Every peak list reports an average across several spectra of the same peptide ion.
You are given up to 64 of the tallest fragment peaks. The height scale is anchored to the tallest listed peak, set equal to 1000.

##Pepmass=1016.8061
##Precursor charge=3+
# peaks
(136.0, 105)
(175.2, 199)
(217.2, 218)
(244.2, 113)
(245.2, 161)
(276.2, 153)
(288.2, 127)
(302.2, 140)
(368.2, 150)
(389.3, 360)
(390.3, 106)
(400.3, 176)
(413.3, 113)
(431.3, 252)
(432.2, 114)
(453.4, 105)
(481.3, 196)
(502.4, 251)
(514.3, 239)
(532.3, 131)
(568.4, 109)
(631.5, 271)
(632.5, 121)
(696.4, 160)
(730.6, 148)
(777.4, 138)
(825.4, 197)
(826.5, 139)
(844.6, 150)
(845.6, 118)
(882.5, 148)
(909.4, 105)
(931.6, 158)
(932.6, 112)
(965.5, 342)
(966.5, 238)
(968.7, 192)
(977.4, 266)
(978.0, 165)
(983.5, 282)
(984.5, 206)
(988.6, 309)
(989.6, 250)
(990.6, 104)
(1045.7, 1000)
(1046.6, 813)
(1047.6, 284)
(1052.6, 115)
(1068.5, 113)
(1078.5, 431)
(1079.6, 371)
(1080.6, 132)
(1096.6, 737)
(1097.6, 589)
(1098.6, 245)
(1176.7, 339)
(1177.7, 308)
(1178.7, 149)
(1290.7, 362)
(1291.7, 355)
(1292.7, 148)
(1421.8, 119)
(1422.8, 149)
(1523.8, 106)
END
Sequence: HDDISQEGTLPFGETMNMGGSNVEILTR 0.99
Mods: none
Elemental formula: C127H202N36O47S2
Order taken from the database: H1-D3, P11-T15
Annotated peaks: y1 = 175.2; y2 = 276.2; b3 = 368.2; y3 = 389.3; y3 isotope = 390.3; b7++ = 413.3; b4 = 481.3; y4 = 502.4; b5 = 568.4; y5 = 631.5; y5 isotope = 632.5; b6 = 696.4; y6 = 730.6; b7 = 825.4; y7 = 844.6; b8 = 882.5; y8 = 931.6; y8 isotope = 932.6; b9-H2O = 965.5; y18++ = 977.4; b9 = 983.5; b9 isotope = 984.5; y9 = 988.6; y10 = 1045.7; y10 isotope = 1046.6; b10-H2O = 1078.5; b10-H2O isotope = 1079.6; b10 = 1096.6; b10 isotope = 1097.6; y11 = 1176.7; y11 isotope = 1177.7; y12 = 1290.7; y12 isotope = 1291.7; y13 = 1421.8

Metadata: Species: Zea mays. The fragmentation method was HCD. Expect fragment mass errors of up to 0.5 m/z.